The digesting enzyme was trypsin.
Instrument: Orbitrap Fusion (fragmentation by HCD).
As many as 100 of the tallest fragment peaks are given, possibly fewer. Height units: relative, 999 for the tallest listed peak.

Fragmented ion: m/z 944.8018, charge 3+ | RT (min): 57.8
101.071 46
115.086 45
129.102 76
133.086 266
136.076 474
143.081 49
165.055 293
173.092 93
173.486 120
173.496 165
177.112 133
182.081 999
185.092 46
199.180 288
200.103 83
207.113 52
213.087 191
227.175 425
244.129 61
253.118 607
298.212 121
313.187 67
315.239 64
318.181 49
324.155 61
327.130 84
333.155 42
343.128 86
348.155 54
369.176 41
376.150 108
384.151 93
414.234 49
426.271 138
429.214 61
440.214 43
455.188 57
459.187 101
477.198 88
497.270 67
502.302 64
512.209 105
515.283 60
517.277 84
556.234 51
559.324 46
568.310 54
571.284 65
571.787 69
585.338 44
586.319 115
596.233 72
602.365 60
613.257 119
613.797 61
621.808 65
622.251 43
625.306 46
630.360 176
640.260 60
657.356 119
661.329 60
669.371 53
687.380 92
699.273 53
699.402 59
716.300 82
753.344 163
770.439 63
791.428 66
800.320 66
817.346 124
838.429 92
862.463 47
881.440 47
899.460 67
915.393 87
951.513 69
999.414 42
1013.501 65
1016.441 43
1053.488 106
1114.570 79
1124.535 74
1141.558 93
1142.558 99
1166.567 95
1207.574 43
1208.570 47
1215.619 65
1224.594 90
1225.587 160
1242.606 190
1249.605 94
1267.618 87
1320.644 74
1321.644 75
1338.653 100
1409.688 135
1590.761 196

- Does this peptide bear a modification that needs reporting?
  No, nothing to report.

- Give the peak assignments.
  101.071 is Q immonium | 115.086 is internal AA-CO | 136.076 is Y immonium | 143.081 is internal AA | 173.092 is internal TA | 182.081 is y1 | 185.092 is internal PD-CO | 199.180 is a2 | 200.103 is internal AQ | 213.087 is internal PD | 227.175 is b2 | 244.129 is internal TAA | 253.118 is y2 | 298.212 is b3 | 313.187 is internal LAQ | 324.155 is y3 | 327.130 is internal PDN | 333.155 is internal QGF | 376.150 is internal PDY | 384.151 is internal GPDN | 414.234 is internal LKGD | 426.271 is b4 | 455.188 is internal PDNQ | 477.198 is internal TPDY | 556.234 is internal PDNQT | 602.365 is a6 | 630.360 is b6 | 640.260 is internal PDYTY | 669.371 is b7-H2O | 687.380 is b7 | 753.344 is internal PDYTYL | 838.429 is y8 | 881.440 is b9-H2O | 899.460 is b9 | 951.513 is y9 | 1013.501 is b10 | 1114.570 is y10 | 1124.535 is b11-NH3 | 1141.558 is b11 | 1142.558 is b11 13C | 1215.619 is y11 | 1224.594 is b12-H2O | 1225.587 is b12-NH3 | 1242.606 is b12 | 1321.644 is b13-H2O | 1590.761 is y14

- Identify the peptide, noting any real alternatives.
  ILAQGFGPDNQTPDYTYLKGDITAAY
Confidence: 0.99

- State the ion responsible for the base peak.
  What appears at m/z 182.081 is y1, namely the last residue (Y), charge 1+.